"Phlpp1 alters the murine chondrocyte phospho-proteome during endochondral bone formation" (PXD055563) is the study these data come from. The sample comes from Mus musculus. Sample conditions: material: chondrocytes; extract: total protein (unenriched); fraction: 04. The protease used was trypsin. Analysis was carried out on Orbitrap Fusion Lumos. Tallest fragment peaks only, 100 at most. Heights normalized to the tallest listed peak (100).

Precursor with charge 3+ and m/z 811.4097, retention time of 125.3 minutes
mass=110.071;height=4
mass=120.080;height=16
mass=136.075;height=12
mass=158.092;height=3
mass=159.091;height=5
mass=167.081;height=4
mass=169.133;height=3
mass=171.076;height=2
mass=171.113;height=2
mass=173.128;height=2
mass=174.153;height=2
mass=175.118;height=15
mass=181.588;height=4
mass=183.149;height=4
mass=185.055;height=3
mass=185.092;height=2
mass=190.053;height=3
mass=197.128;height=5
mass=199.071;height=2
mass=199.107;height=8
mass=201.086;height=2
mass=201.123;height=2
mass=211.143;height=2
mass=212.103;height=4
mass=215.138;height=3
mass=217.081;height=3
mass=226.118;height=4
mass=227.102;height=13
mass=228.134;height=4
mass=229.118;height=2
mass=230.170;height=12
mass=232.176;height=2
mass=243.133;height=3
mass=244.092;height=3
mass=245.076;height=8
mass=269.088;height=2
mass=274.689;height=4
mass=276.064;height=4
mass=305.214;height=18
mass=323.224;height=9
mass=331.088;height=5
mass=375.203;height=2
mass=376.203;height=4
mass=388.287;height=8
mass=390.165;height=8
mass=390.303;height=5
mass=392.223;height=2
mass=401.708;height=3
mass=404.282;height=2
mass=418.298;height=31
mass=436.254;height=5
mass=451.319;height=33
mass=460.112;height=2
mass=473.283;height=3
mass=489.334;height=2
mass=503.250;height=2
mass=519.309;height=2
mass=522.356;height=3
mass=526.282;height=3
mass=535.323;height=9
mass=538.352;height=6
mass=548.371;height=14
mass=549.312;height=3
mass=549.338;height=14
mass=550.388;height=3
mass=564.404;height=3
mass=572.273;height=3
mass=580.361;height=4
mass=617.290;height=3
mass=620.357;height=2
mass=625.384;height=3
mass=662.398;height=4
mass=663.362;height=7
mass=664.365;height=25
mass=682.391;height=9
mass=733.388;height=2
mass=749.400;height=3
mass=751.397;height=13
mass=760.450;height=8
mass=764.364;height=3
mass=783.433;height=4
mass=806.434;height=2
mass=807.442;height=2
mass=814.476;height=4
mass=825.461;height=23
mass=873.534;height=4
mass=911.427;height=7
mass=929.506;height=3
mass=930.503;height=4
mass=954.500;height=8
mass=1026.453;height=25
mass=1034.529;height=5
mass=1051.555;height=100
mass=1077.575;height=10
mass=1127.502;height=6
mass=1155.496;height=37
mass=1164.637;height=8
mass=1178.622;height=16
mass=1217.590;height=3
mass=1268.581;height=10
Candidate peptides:
* [+304.2071]-IMDSC[+57.0215]DELIPEYLNFIR (secure)
Mods: a TMTpro tag on the N-terminus and carbamidomethylation on C5
Molecular formula: C102[13C]7H171N23[15N]2O33S2
Theoretical neutral mass: 2431.2088 Da
Precursor error: -0.6 ppm
Matched intensity: 61%
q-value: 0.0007
Source protein: Heat shock protein HSP 90-beta (Hsp90ab1, P11499)
Position in protein: 362-378
Precursor neutral mass: 2431.207 Da
Order taken from the database: N14-I16
Interpreted peaks:
120.080: imm F
136.075: imm Y
158.092: y1-NH3
175.118: y1
183.149: int(IP-CO)
199.107: int(PE-CO)
211.143: int(IP)
215.138: int(EL-CO)
217.081: int(DE-CO)
227.102: int(PE)
228.134: int(LN)
243.133: int(EL)
245.076: int(DE)
276.064: int(C[+57.0215]D)
305.214: cleaved tag
375.203: int(LNF)
390.165: int(PEY)
390.303: a1
418.298: b1
503.250: int(IPEY)
526.282: y8^2+
549.312: y4
549.338: b2
617.290: int(PEYLN)
662.398: y5
664.365: b3
733.388: b4-H2O
751.397: b4
764.364: int(PEYLNF)
825.461: y6
911.427: b5
954.500: y7
1026.453: b6
1034.529: y8-NH3
1051.555: y8
1127.502: a7
1155.496: b7
1164.637: y9
1268.581: b8